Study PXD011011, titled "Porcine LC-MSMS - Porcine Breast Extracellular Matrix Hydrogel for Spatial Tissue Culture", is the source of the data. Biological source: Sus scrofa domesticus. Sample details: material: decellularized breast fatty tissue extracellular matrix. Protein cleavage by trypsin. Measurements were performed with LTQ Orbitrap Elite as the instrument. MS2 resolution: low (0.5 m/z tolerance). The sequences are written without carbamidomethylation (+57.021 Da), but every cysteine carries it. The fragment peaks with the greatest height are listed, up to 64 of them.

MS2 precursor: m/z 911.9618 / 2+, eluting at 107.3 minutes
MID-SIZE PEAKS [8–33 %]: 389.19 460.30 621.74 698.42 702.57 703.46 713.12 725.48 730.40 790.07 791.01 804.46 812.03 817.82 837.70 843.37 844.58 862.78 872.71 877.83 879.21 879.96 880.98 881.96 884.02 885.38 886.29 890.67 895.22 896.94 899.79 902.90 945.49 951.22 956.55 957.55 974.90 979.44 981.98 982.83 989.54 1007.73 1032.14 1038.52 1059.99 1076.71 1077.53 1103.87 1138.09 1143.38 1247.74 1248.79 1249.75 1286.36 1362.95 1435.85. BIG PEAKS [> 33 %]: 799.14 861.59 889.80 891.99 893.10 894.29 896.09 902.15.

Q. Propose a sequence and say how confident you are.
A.
- LLFSDGNSQGTTAAAIEK (very high, 99%)

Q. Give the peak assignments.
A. y3 at 389.19 | y4 at 460.30 | y7 at 703.46 | y8 at 804.46 | y9 at 861.59 | y10 at 989.54 | y11 at 1076.71 | y13 at 1247.74 | y15++ at 725.48 | y16++ at 799.14 | b7-NH3 at 730.40 | b9-NH3 at 945.49 | y9 13C at 862.78 | y11 13C at 1077.53 | y13 13C at 1248.79

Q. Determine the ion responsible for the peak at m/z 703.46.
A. The peak at m/z 703.46 is the ion y7, which here means the last 7 residues (TAAAIEK), charge 1+.

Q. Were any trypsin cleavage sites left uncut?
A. No, none.

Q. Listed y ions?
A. y3, y4, y7, y8, y9, y10, y11, y13, y15 and y16.

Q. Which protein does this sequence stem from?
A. Collagen alpha-1(VI) chain (A0A480QX91), residues 1061 to 1078; number of other genes with the same peptide: 6.